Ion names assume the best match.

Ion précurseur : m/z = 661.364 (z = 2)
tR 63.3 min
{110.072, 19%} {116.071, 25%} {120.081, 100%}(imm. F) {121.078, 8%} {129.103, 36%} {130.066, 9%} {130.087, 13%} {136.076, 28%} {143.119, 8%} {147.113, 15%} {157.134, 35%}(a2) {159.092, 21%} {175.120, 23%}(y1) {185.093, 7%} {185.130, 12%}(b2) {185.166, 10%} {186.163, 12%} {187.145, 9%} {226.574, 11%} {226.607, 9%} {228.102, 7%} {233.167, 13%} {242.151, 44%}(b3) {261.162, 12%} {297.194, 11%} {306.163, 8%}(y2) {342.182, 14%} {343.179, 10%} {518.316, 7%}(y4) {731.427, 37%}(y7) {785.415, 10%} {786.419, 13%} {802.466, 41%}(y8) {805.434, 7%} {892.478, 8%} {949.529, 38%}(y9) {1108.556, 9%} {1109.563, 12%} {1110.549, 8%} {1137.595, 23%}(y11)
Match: ALGMFAGGVVLMR
ID confidence: firm, 99%
Modifications: none; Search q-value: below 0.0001; Species: Arabidopsis thaliana; Neutral mass: 1320.713 Da; Order taken from the database: A1-L2, G7-V9, V10-L11

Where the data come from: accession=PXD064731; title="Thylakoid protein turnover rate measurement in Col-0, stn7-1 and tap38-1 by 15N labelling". Species: Arabidopsis thaliana. Recorded for this sample: strain: Col-0; genotype: wild type; treatment: 15N metabolic labelling. Peptides were produced with trypsin as the protease. Mass spectrometer Orbitrap Exploris 240, fragmentation HCD.